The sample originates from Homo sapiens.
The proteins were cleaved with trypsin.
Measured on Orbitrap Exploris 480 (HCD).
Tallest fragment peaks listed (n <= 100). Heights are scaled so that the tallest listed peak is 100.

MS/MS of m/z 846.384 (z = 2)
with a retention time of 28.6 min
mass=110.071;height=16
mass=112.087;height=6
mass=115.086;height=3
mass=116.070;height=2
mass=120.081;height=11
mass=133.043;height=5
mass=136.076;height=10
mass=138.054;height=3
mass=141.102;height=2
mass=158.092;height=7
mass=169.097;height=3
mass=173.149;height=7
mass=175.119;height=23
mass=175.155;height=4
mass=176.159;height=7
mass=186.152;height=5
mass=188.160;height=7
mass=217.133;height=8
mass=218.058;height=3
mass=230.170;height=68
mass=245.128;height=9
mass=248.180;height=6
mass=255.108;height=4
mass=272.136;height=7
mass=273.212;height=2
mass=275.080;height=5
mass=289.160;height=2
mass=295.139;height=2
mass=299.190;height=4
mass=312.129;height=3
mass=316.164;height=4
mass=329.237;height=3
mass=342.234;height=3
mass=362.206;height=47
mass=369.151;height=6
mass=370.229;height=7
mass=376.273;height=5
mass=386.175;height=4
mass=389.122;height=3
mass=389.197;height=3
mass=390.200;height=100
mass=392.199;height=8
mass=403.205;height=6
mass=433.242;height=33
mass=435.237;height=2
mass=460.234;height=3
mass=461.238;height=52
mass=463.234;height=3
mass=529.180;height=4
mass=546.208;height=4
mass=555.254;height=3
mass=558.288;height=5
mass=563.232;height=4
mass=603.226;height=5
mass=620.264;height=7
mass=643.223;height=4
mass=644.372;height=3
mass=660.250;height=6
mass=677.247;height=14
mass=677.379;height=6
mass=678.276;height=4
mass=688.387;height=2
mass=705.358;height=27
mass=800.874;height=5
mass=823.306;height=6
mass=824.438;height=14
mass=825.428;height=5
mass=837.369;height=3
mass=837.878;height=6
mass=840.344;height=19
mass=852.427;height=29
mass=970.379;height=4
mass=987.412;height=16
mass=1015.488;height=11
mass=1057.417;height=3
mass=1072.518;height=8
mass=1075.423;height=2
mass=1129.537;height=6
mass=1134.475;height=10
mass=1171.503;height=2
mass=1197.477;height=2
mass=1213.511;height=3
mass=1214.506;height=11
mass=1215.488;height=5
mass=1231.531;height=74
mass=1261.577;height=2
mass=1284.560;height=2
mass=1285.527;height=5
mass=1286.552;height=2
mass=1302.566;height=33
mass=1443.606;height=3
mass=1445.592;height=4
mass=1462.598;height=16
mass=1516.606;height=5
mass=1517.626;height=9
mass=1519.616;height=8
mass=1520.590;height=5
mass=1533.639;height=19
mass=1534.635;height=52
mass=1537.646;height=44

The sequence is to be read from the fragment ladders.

Given a precursor m/z of 846.384 and a charge of 2+, the neutral mass equals 1690.753 Da.

The y ions, taken from the C-terminus, build up from water plus a proton (19.018):
y1 175.119: +156.101 = R
y2 289.160: +114.041 = N
y ion 403.205: +114.045 = perhaps N, or G + G
y ion 563.232: +160.027 = C(+57.02)
y ion 620.264: +57.032 = G
y ion 840.344: +220.080 = maybe G + Y; order not shown
y ion 987.412: +147.068 = F
y ion 1134.475: +147.063 = F
y ion 1231.531: +97.056 = P
y ion 1302.566: +71.035 = A
From the last y ion to the whole peptide (MH+): 389.19 = C(+57.02) with the terminal +229.16

The b series is read from the N-terminus and starts from a proton (1.007):
b1 390.200: +389.193 = C(+57.02) with the terminal +229.16
b2 461.238: +71.038 = A
b3 558.288: +97.050 = P
b4 705.358: +147.070 = F
b5 852.427: +147.069 = F
b6 1015.488: +163.061 = Y
b7 1072.518: +57.030 = G
b8 1129.537: +57.019 = G

What the steps support is (tmt)-C(cam)APFFYGGC(cam){114.045}NR; they leave the rest open.

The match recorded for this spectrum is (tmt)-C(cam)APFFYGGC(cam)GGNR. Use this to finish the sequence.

The gap of 114.045 is GG, calculated 114.043.
Peptide mass: 1690.755 Da (calculated).

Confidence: very high
Interpreted peaks: 112.087 is imm. R-NH3, 120.081 is imm. F, 133.043 is imm. C(cam), 136.076 is imm. Y, 141.102 is internal AP-CO, 158.092 is y1-NH3, 169.097 is internal AP, 175.119 is y1, 217.133 is internal PF-CO, 218.058 is internal GC(cam), 230.170 is whole tag, 245.128 is internal PF, 272.136 is y2-NH3, 275.080 is internal GGC(cam), 289.160 is y2, 316.164 is internal APF, 362.206 is a1, 386.175 is y4-NH3, 389.122 is internal C(cam)GGN, 390.200 is b1, 392.199 is internal PFF, 403.205 is y4, 433.242 is a2, 461.238 is b2, 463.234 is internal APFF, 546.208 is y5-NH3, 558.288 is b3, 563.232 is y5, 603.226 is y6-NH3, 620.264 is y6, 660.250 is y7-NH3, 705.358 is b4, 823.306 is y8-NH3, 837.369 is precursor-H2O(2+), 837.878 is precursor-NH3(2+), 840.344 is y8, 852.427 is b5, 970.379 is y9-NH3, 987.412 is y9, 1015.488 is b6, 1072.518 is b7, 1129.537 is b8, 1134.475 is y10, 1214.506 is y11-NH3, 1231.531 is y11, 1285.527 is y12-NH3, 1302.566 is y12